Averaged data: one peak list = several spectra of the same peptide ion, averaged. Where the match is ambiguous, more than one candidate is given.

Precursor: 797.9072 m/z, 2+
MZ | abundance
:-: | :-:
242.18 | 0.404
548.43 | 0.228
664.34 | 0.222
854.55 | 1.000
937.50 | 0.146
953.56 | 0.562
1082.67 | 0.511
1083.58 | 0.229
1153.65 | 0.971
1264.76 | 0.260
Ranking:
- EALQAEVHNLDVEK (highly likely, 90%)
Elemental formula: C68H111N19O25
Calculated mass: 1593.7999 Da
Matched intensity: 78%
Order not shown by the fragments: E1-Q4, H8-K14
Fragment annotation:
- y7, 854.55
- y8, 953.56
- y9, 1082.67
- y9 isotope, 1083.58
- y10, 1153.65
- y11-NH3, 1264.76

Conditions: Species: Zea mays. Note that fragmentation was by HCD. Low-resolution MS/MS; allow 0.5 m/z on fragment masses.